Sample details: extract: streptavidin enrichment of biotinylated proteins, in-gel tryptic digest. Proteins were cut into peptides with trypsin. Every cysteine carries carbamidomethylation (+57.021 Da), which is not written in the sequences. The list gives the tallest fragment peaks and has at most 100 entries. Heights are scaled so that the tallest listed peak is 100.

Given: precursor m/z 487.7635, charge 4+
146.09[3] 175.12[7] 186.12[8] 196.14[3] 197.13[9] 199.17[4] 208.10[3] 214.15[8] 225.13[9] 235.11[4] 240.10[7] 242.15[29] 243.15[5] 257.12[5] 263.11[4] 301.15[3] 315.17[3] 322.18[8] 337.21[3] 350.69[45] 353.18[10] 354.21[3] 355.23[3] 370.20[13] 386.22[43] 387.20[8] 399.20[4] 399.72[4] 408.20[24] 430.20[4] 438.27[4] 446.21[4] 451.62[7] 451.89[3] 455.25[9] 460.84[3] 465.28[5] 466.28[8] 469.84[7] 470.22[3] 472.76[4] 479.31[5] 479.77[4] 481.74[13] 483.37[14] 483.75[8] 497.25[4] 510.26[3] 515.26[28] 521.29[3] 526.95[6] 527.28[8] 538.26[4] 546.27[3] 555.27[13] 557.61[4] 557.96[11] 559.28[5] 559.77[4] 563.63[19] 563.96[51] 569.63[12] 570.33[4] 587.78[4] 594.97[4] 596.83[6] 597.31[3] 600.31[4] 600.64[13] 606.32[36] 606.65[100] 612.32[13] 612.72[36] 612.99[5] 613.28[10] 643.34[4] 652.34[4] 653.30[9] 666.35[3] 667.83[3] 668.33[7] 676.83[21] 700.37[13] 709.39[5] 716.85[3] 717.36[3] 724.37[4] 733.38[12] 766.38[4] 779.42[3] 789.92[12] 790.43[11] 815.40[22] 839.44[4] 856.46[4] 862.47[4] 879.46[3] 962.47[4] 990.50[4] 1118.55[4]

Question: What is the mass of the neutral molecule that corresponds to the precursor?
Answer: M = (m/z − 1.00728) × 4 = 1947.025 Da.

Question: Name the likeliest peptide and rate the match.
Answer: IQQLIKDFFN(deam)GKEPNR
Conf.: 99%
Runners-up: none found

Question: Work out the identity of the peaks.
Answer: {"350.69": "y6++", "386.22": "y3", "515.26": "y4", "408.20": "y7++", "815.40": "y7", "676.83": "y11++", "555.27": "y9++", "700.37": "y6", "612.32": "y15+++", "370.20": "b3", "481.74": "y8++", "789.92": "y13++", "569.63": "y14+++", "733.38": "y12++", "353.18": "b3-NH3", "225.13": "b2-NH3", "186.12": "internal-GK", "214.15": "a2", "527.28": "y13+++ isotope", "322.18": "y5++", "175.12": "y1", "526.95": "y13+++", "257.12": "internal-QQ", "465.28": "b4-H2O", "724.37": "y12-H2O++", "399.20": "y7-H2O++", "962.47": "y8", "497.25": "y4-H2O", "538.26": "internal-KDFF", "355.23": "internal-QLI", "667.83": "y11-H2O++", "315.17": "internal-GKE", "546.27": "y9-H2O++"}

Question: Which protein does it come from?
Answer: Chaperonin protein BiP (TGME49_311720, A0A125YJG5), residues 379 to 394.

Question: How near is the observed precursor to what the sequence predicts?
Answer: Computed m/z 487.7626, giving +1.8 ppm error.

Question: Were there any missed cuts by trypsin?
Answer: Missed sites: 2, after K6 and K12.